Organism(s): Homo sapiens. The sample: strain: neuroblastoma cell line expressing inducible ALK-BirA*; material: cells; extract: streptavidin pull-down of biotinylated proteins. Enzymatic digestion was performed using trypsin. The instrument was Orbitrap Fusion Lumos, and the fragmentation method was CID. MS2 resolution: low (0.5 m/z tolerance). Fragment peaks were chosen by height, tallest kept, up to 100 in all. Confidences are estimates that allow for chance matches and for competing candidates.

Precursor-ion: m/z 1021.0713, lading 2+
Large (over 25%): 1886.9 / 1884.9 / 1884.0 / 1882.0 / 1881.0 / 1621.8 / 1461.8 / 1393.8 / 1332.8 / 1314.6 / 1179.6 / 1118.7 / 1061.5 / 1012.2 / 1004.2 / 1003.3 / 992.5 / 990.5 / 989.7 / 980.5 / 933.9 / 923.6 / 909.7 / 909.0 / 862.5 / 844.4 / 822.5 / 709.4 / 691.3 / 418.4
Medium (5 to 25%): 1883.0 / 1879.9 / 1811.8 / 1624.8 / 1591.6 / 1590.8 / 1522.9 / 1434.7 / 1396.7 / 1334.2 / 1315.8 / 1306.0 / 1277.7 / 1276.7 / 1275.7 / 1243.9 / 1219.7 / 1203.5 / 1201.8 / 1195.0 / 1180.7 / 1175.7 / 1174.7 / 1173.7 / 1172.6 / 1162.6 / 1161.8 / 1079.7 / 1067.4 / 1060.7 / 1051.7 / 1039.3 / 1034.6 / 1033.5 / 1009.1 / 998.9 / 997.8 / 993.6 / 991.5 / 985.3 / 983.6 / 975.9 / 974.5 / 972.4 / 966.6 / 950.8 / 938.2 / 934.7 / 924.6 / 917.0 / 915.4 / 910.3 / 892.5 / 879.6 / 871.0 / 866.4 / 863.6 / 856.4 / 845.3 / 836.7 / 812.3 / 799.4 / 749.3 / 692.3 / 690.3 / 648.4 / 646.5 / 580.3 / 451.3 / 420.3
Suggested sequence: (+304.21)-DVETLQQTIEEK(+304.21)
Match confidence: firm, 99%
Modified residues: a TMTpro tag on the N-terminus and a TMTpro tag on K12 | Formula: C76[13C]14H151N17[15N]4O31 | Precursor error: +2.2 ppm | Source protein: Golgin subfamily B member 1 (GOLGB1, Q14789) | Protein positions: 888-899 | Organism: Homo sapiens | Neutral mass: 2040.128 Da
Matched peaks: precursor-H2O(2+) = 1012.2 | y3 = 709.4 | b5 = 862.5 | b7 = 1118.7 | y7 = 1179.6 | b9-H2O = 1314.6 | y5 = 923.6 | y11 = 1621.8 | b10 = 1461.8 | y9 = 1393.8 | b9 = 1332.8 | b5-H2O = 844.4 | y4 = 822.5 | b11 = 1590.8 | y10 = 1522.9 | y2 = 580.3 | y1 = 451.3 | b3 = 648.4 | b4 = 749.3 | y5 13C = 924.6 | y6 = 1051.7 | b9-H2O 13C = 1315.8 | b8 = 1219.7 | y8-NH3 = 1275.7 | b5 13C = 863.6 | b5-H2O 13C = 845.3 | b1 = 420.3 | y7 13C = 1180.7 | y8-NH3 13C = 1276.7